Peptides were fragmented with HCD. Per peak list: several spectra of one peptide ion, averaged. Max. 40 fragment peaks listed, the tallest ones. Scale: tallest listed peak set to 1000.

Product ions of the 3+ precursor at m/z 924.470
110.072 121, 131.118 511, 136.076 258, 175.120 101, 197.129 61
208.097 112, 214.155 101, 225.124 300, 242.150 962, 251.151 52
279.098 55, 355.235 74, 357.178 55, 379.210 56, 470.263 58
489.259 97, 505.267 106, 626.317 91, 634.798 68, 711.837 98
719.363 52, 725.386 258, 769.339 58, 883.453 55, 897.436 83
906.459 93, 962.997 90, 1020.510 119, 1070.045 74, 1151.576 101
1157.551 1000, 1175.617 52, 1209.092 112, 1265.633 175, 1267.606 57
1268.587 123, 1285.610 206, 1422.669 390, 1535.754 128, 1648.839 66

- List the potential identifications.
  LQLDYVDLYLIHQPYGDVHGAWR 99%

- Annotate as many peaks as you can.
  [(175.120, "y1"), (489.259, "y4"), (626.317, "y5"), (725.386, "y6"), (897.436, "y8"), (1157.551, "y10"), (1285.610, "y11"), (1422.669, "y12"), (711.837, "y12^2+"), (1535.754, "y13"), (1648.839, "y14"), (906.459, "y15^2+"), (962.997, "y16^2+"), (1020.510, "y17^2+"), (1070.045, "y18^2+"), (1151.576, "y19^2+"), (1209.092, "y20^2+"), (1265.633, "y21^2+"), (242.150, "b2"), (355.235, "b3"), (470.263, "b4"), (1267.606, "y11-18"), (1268.587, "y11-17"), (634.798, "y11-17^2+"), (225.124, "b2-17"), (214.155, "a2"), (251.151, "internal-IH"), (279.098, "internal-DY"), (357.178, "internal-QLD"), (379.210, "internal-IHQ"), (505.267, "internal-DLYL"), (110.072, "H immonium"), (136.076, "Y immonium")]